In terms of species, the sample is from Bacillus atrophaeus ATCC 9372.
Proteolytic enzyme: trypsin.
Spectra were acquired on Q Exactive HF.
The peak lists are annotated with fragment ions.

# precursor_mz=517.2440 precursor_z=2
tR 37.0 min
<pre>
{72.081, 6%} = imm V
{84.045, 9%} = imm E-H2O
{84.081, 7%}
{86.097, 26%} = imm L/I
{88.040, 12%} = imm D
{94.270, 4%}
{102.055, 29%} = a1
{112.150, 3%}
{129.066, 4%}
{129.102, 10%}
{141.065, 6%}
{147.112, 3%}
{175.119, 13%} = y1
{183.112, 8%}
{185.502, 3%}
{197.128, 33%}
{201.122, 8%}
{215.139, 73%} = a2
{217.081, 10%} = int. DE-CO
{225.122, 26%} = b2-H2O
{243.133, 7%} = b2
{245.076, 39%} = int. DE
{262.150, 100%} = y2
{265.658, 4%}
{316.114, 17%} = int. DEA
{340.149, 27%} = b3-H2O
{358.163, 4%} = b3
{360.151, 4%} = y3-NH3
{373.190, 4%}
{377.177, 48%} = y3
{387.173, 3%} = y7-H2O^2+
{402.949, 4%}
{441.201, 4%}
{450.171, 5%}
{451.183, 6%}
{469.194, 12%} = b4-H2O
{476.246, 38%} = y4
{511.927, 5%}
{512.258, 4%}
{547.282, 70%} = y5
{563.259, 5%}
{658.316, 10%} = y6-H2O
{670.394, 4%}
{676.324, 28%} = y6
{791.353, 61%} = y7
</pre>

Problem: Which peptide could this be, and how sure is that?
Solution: ELDEAVDSR
Confidence in the match: 99%

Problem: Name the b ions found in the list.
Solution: b2 and b3.

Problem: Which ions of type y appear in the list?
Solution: y1, y2, y3, y4, y5, y6 and y7.